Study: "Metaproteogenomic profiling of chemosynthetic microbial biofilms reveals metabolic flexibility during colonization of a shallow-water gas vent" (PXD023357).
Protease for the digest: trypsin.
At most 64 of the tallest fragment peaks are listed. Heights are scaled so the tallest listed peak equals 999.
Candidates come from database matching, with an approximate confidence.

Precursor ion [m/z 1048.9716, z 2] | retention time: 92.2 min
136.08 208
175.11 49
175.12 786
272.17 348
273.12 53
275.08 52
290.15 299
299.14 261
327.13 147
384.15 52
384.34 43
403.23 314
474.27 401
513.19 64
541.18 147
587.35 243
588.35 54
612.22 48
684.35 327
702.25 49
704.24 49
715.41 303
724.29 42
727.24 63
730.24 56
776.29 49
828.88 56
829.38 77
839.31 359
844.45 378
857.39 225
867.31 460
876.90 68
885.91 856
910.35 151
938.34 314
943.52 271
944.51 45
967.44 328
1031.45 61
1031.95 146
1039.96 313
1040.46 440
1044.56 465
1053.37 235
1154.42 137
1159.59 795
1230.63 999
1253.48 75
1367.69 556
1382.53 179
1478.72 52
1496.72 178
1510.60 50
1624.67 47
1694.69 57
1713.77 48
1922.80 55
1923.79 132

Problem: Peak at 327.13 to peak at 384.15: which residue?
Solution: The gap is 57.02, which matches glycine (G), residue mass 57.02.

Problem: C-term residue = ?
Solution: That is arginine (R).

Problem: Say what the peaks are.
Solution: 175.12 y1 +R, 290.15 y2 +D, 403.23 y3 +I, 474.27 y4 +A, 587.35 y5 +L, 715.41 y6 +Q, 844.45 y7 +E, 943.52 y8 +V, 1044.56 y9 +T, 1159.59 y10 +D, 1230.63 y11 +A, 1367.69 y12 +H, 684.35 y12++, 1496.72 y13 +E, 828.88 y14++ +C[+57.0215], 1713.77 y15 +G, 857.39 y15++, 885.91 y16++ +G, 967.44 y17++ +Y, 327.13 b2 +YY, 384.15 b3 +G, 730.24 b6 +GC[+57.0215]E, 867.31 b7 +H, 938.34 b8 +A, 1053.37 b9 +D, 1154.42 b10 +T, 1253.48 b11 +V, 1382.53 b12 +E, 1510.60 b13 +Q, 1694.69 b15 +LA, 1922.80 b17 +ID, 273.12 y2-NH3, 1478.72 y13-H2O, 876.90 y16-H2O++, 299.14 a2, 839.31 a7, 910.35 a8, 1039.96 precursor-H2O++, 1040.46 precursor-NH3++, 275.08 internal GGC[+57.0215], 136.08 imm Y, 829.38 y14++ isotope

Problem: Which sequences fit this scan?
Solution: YYGGC[+57.0215]EHADTVEQLAIDR
Conf.: 0.99

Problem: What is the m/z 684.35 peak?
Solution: That's y12++ at m/z 684.35, in other words the last 12 residues (HADTVEQLAIDR), charge 2+.

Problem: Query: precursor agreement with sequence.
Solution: We calculate m/z 1048.9707, so the error is +0.8 ppm.

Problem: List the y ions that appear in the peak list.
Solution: y1, y2, y3, y4, y5, y6, y7, y8, y9, y10, y11, y12, y13, y14, y15, y16 and y17.

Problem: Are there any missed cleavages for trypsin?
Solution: No missed cleavages.